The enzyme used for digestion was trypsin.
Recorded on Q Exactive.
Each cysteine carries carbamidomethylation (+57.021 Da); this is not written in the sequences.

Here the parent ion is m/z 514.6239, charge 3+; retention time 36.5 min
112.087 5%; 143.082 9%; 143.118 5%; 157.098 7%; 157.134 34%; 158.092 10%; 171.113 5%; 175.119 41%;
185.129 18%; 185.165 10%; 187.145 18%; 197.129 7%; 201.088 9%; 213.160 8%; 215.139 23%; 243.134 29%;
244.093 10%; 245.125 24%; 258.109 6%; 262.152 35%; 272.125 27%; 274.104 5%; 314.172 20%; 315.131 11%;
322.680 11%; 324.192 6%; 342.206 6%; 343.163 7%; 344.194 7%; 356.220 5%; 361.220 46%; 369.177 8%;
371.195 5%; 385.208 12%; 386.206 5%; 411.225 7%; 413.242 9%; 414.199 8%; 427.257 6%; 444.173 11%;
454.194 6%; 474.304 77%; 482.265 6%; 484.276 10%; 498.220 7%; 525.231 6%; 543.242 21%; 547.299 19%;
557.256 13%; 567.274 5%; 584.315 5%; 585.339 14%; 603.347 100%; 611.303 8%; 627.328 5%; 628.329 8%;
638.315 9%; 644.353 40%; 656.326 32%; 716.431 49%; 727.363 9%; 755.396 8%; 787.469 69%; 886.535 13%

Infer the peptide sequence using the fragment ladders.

For the precursor at m/z 514.6239 in charge state 3+, the neutral mass is 1540.850 Da.

We read the y series from the C-terminus, starting from water plus a proton (19.018):
y1 175.119: +156.101 = R
y2 262.152: +87.033 = S
y3 361.220: +99.068 = V
y4 474.304: +113.084 = L/I
y5 603.347: +129.043 = E
y6 716.431: +113.084 = L/I
y7 787.469: +71.038 = A
y8 886.535: +99.066 = V
The whole peptide (MH+) lies 655.32 above the last y ion, matching an unassigned stretch

Start at 1.007 (a proton) and follow the b series from the N-terminus:
b 157.098: +156.091 = a mass that would fit R, or G + V
b 272.125: +115.027 = D
b 343.163: +71.038 = A
b 414.199: +71.036 = A
b 543.242: +129.043 = E
b 656.326: +113.084 = L/I
b 755.396: +99.070 = V

Sequence with mass gaps: [gap 156.091]DAAELVALELVSR. Each L may be isoleucine.

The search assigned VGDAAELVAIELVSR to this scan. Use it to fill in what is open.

156.091 Da is VG, whose residues add up to 156.090.
Peptide mass: 1540.846 Da (calculated).

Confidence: 99%
Interpreted peaks:
603.347  y5
474.304  y4
787.469  y7
716.431  y6
361.220  y3
175.119  y1
262.152  y2
157.134  int(AI-28)
656.326  b7
243.134  int(EL)
272.125  b3
245.125  y2-17
215.139  int(EL-28)
543.242  b6
314.172  int(AEL)
185.129  int(AI)
585.339  y5-18
886.535  y8
385.208  int(AAEL)
315.131  int(GDAA)
185.165  int(LV-28)
244.093  int(GDA)
158.092  y1-17
201.088  int(AE)
413.242  int(AELV)
143.082  int(AA)
638.315  b7-18
414.199  b5
213.160  int(LV)
628.329  a7
755.396  b8
343.163  b4
344.194  y3-17
157.098  b2
525.231  b6-18
342.206  int(ELV)
324.192  int(ELV-18)
427.257  int(AIEL)
258.109  int(DAA)
143.118  int(VA-28)
356.220  int(IEL)
112.087  imm R-17
171.113  int(VA)
386.206  a5